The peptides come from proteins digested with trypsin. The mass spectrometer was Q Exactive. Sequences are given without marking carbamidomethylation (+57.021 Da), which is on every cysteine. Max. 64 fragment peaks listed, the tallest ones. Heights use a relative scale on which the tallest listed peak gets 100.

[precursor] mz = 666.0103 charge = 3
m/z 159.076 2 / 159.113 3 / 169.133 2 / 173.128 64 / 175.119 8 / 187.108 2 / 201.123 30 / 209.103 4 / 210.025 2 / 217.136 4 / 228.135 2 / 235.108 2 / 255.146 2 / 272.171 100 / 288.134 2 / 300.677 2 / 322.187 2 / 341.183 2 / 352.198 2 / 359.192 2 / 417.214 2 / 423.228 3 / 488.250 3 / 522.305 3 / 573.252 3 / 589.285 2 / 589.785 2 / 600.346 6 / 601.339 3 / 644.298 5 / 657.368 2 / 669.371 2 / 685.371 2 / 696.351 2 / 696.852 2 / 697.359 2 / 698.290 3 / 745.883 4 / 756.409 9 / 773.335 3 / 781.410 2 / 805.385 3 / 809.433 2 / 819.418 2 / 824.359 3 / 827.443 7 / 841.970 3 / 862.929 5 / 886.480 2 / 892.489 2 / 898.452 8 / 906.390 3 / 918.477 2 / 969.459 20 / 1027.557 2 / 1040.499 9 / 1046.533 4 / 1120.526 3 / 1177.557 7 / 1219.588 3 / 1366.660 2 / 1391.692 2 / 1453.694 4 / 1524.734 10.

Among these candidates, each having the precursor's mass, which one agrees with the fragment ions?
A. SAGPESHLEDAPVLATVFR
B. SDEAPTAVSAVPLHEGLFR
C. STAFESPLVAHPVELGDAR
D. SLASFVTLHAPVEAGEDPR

D fits best.

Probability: 99%
Fragment ions: [(159.076, "int(AS)"), (173.128, "a2"), (175.119, "y1"), (201.123, "b2"), (209.103, "int(HA)"), (235.108, "int(SF)"), (255.146, "y2-NH3"), (272.171, "y2"), (322.187, "int(LHA)"), (341.183, "b4-H2O"), (352.198, "int(TLH)"), (359.192, "b4"), (488.250, "b5-H2O"), (589.285, "y11(2+)"), (589.785, "y11(2+) 13C"), (644.298, "y6"), (696.351, "y13(2+)"), (696.852, "y13(2+) 13C"), (697.359, "y13(2+) 13C2"), (745.883, "y14(2+)"), (773.335, "y7"), (819.418, "y15(2+)"), (862.929, "b17(2+)"), (898.452, "y17(2+)"), (969.459, "y9"), (1027.557, "b10"), (1040.499, "y10"), (1177.557, "y11"), (1391.692, "y13")]